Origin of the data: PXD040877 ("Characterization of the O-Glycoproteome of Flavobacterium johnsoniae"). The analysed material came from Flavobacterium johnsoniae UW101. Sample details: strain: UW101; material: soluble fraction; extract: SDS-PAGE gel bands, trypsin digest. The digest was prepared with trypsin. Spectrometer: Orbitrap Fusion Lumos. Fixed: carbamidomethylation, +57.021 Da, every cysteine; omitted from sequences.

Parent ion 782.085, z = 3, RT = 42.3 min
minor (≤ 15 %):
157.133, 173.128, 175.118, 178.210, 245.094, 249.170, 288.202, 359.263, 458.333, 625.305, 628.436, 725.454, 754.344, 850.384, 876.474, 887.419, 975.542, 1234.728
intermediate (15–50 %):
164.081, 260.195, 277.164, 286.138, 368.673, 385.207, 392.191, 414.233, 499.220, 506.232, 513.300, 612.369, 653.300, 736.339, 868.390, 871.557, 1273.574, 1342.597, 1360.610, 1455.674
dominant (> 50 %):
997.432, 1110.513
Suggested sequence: [Delta:H(2)C(2)]-HLDNFTNELYSIKDGIVVIK (prob. 90%)
Mods: an acetaldehyde adduct on the N-terminus
Calculated monoisotopic mass: 2343.2474 Da
Intensity explained: 83%
Backbone bonds with an ion: 17 of 19
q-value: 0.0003
Taxon: Flavobacterium johnsoniae
Measured neutral mass: 2343.233 Da
Order not fixed by the main ion series: K13-D14, I19-K20
Peak identities: 164.08 b1; 249.17 a2; 260.20 y2; 277.16 b2; 286.14 DGI internal; 359.26 y3; 368.67 b6-H2O^2; 385.21 DGIV internal; 392.19 b3; 414.23 IKDG internal; 458.33 y4; 499.22 b8^2; 506.23 b4; 625.31 a5; 628.44 y6; 653.30 b5; 725.45 y7-H2O; 736.34 b6-H2O; 754.34 b6; 850.38 b7-H2O; 868.39 b7; 871.56 y8; 887.42 b15^2; 997.43 b8; 1110.51 b9; 1234.73 y11; 1273.57 b10; 1342.60 b11-H2O; 1360.61 b11; 1455.67 b12-H2O